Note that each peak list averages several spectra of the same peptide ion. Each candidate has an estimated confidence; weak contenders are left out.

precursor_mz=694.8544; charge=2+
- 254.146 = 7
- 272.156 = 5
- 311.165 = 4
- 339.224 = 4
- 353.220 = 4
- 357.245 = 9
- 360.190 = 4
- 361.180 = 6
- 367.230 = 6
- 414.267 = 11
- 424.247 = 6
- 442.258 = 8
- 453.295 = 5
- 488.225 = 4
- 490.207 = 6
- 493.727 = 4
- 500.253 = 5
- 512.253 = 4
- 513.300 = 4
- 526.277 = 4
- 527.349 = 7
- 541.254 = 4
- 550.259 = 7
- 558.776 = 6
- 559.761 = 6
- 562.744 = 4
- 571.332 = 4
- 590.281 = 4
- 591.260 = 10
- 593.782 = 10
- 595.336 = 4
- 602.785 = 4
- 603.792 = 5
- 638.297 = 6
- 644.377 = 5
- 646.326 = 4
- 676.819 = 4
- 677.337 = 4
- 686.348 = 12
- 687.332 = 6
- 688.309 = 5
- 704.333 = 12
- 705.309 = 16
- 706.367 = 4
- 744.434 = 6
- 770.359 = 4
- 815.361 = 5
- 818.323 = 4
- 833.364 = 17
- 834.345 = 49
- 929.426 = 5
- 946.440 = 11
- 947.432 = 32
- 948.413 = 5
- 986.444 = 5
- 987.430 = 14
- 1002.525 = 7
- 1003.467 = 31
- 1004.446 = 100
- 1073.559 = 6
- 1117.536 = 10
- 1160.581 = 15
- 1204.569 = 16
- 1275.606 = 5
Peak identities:
- 254.146: b3-H2O
- 272.156: b3
- 361.180: y3
- 367.230: b4-H2O
- 414.267: a5
- 424.247: b5-H2O
- 442.258: b5
- 490.207: y4
- 493.727: y9-H2O++
- 550.259: y10-H2O++
- 591.260: y5
- 593.782: y11-H2O++
- 602.785: y11++
- 638.297: y12++
- 686.348: prec-NH3++
- 705.309: y6
- 834.345: y7
- 929.426: y8-H2O
- 947.432: y8
- 986.444: y9-H2O
- 987.430: y9-NH3
- 1004.446: y9
- 1117.536: y10
- 1204.569: y11
- 1275.606: y12
Sequence: LASIGLENTEAN[+0.9840]R
ID confidence: highly likely, 95%
Close rivals: LASIGLEN[+0.9840]TEANR [less likely, 5%]
Modifications: deamidation on N12 | Share of listed intensity explained: 59% | Cleavages seen: 10 of 12

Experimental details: Material from Zea mays was analysed. Note that fragmentation was by CID.